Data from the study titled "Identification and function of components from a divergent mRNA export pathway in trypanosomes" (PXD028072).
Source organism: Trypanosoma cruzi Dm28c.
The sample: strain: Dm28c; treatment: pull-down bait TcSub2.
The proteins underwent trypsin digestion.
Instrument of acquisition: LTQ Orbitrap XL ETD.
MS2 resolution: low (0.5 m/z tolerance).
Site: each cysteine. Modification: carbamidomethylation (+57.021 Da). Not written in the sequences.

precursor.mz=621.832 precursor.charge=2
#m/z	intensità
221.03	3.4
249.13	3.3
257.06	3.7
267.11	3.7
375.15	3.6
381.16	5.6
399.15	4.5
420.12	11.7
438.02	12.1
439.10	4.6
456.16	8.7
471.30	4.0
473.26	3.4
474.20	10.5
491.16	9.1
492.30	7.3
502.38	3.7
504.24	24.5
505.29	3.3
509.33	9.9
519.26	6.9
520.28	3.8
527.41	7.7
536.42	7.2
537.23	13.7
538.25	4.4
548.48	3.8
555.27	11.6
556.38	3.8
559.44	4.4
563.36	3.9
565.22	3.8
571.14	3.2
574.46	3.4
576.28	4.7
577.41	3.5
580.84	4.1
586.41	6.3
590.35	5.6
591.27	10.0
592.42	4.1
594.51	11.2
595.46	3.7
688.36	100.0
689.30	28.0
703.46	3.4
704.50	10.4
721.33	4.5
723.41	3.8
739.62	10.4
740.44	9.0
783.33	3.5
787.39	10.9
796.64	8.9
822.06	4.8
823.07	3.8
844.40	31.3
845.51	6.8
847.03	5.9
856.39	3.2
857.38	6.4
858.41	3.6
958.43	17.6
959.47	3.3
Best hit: [Acetyl]-ELNGVAIEVEK - 70%
Labelled peaks: 257.06: a2, 267.11: b2-H2O, 375.15: y3, 381.16: b3-H2O, 399.15: b3, 438.02: b4-H2O, 456.16: b4, 504.24: y4, 505.29: y4 13C, 537.23: b5-H2O, 555.27: b5, 556.38: b5 13C, 688.36: y6, 689.30: y6 13C, 721.33: b7-H2O, 787.39: y7, 844.40: y8, 845.51: y8 13C, 958.43: y9, 959.47: y9 13C